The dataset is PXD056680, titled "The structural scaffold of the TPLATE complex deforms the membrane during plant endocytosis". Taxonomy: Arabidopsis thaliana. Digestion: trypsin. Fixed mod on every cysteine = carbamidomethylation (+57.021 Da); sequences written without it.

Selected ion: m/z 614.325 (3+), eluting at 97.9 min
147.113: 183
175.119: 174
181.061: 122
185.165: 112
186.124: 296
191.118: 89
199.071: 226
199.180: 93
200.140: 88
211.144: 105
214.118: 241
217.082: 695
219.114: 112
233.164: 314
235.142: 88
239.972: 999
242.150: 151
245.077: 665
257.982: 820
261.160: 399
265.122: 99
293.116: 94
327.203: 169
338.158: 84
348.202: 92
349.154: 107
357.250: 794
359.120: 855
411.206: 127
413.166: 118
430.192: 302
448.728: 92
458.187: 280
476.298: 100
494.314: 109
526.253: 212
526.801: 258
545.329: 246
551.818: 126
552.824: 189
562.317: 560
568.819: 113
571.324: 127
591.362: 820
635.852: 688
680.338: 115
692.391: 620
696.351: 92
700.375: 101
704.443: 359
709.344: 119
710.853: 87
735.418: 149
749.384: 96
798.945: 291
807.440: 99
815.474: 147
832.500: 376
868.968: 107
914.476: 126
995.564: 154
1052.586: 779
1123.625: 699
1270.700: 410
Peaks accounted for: 147.113 y1, 357.250 y3, 494.314 y4, 591.362 y5, 704.443 y6, 832.500 y7, 995.564 y8, 1052.586 y9, 526.801 y9²⁺, 1123.625 y10, 562.317 y10²⁺, 1270.700 y11, 635.852 y11²⁺, 692.391 y12²⁺, 798.945 y14²⁺, 245.077 b2, 359.120 b3, 458.187 b4, 476.298 y4-H2O, 815.474 y7-NH3, 217.082 a2, 430.192 a4, 186.124 NV-CO internal, 191.118 FA-CO internal, 211.144 LP internal, 214.118 NV internal, 219.114 FA internal, 233.164 LF-CO internal, 242.150 QL internal, 261.160 LF internal, 327.203 NVL internal, 348.202 LPH internal
Rank 1: DENVLFAGYQLPHPLK, high, 99%
PTMs: none | Molecular formula: C86H129N21O24 | Calculated monoisotopic mass: 1839.9519 Da | Bond coverage: 13 of 15 | From protein: DNA-directed RNA polymerases II, IV and V subunit 11 (NRPB11, Q38859) | Protein positions: 53-68 | Observed mass: 1839.953 Da | Order not fixed by the main ion series: D1-E2, P14-L15